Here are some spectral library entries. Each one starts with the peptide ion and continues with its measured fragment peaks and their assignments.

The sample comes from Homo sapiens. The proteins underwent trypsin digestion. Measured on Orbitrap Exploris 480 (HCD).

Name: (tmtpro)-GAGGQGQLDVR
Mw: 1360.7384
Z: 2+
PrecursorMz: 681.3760
110.071   67
112.050   65
112.087   33 (imm(R-NH3))
115.087   25
116.071   36
136.062   322
142.097   34
152.057   254
156.051   21
158.092   70 (y1-NH3)
173.149   24
175.119   283 (y1)
186.087   51 (int(GQ))
190.053   14
230.170   128
243.109   26 (int(GGQ))
250.093   16
256.177   15 (y2-H2O)
257.161   73 (y2-NH3)
274.187   999 (y2)
282.674   15
288.203   69
297.119   15
305.214   54 (tag ion)
312.049   84
330.059   55
352.065   14
362.236   41 (b1)
366.701   31
372.187   24 (y3-NH3)
389.214   28 (y3)
405.277   16 (a2)
433.272   51 (b2)
451.319   28
490.293   40 (b3)
547.316   36 (b4)
564.341   15
647.378   14 (a5)
672.371   16 (precursor-H2O(2+))
675.375   47 (b5)
687.377   18 (y6)
732.394   34 (b6)
749.421   19
860.453   55 (b7)
929.476   31 (y9)
931.438   20
933.447   45
1000.518   17 (y10)
1057.534   21
1073.576   30
1088.565   92 (b9)
1114.557   20
1132.583   51
1173.568   13
1186.613   18
1187.605   36
1188.610   52
1189.607   104
1204.618   141
1205.624   201
1206.629   500
1233.617   14
1234.622   15
1235.627   20
//
Probability correct: 0.99

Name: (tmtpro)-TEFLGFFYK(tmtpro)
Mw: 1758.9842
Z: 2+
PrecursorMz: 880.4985
110.071   999
112.051   93
120.081   766 (imm(F))
136.062   166
136.076   327 (imm(Y))
152.057   215
158.092   109
159.091   126
173.149   112
175.119   409
187.071   115
195.076   91
201.087   256
201.123   98
212.103   124
213.087   119
217.082   90
230.170   644
231.097   153
241.082   185
259.092   249
267.108   192
270.109   110
284.124   125
288.119   92
304.161   99
305.214   440 (tag ion)
312.119   167
320.708   184
323.225   120
330.130   144
335.149   91
341.145   100
388.288   139
404.283   155
406.262   180 (b1)
436.255   108
441.160   115
451.320   547 (y1)
452.246   127
468.276   149
503.351   209
508.341   365
535.304   210 (b2)
551.283   212
599.230   93
599.317   152
614.384   162 (y2)
637.383   366
682.373   234 (b3)
728.357   128
748.417   119
761.452   100 (y3)
766.426   388
792.442   243
795.458   189 (b4)
829.411   91
852.479   191 (b5)
857.401   298
903.488   275
965.541   95 (y5)
999.546   124 (b6)
1032.526   161
1048.515   94
//
Probability correct: 0.99

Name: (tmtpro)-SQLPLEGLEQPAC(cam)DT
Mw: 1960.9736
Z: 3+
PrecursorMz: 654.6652
110.071   31
120.065   162 (y1)
120.081   120
141.102   106 (int(PA-CO))
143.118   69 (int(GL-CO))
169.097   162 (int(PA))
171.113   54 (int(GL))
183.149   185 (int(LP-CO))
185.055   59
186.123   30
187.071   44 (int(EG))
211.144   138 (int(LP))
217.082   126 (y2-H2O)
230.059   59
230.170   62
232.075   45 (int(AC(cam)))
235.092   80 (y2)
240.098   72 (int(EQ-H2O))
243.134   46 (int(LE))
248.070   30 (int(C(cam)D-CO))
251.651   36
258.108   54 (int(EQ))
276.065   155 (int(C(cam)D))
297.156   29 (int(QPA))
300.155   62 (int(LEG))
301.133   34
305.214   56 (tag ion)
317.197   50
329.128   107 (int(PAC(cam)))
340.186   130 (int(PLE))
347.102   45 (int(AC(cam)D))
353.145   28
365.724   90
374.235   39
377.112   84 (y3-H2O)
392.246   139 (b1)
395.122   78 (y3)
397.208   106 (int(PLEG))
409.273   53
422.266   29
444.154   154 (int(PAC(cam)D))
451.319   48
482.297   40
492.310   86 (a2)
502.294   91 (b2-H2O)
510.292   33 (int(PLEGL))
515.298   35
519.301   30
520.305   726 (b2)
545.202   29 (y5-H2O)
562.316   62
563.213   105 (y5)
605.394   196 (a3)
632.386   37
633.388   999 (b3)
639.334   35 (int(PLEGLE))
730.441   33 (b4)
758.436   28
759.440   45
767.392   34
815.529   30 (a5)
843.526   84 (b5)
972.567   59 (b6)
1029.590   107 (b7)
//
Probability correct: 0.99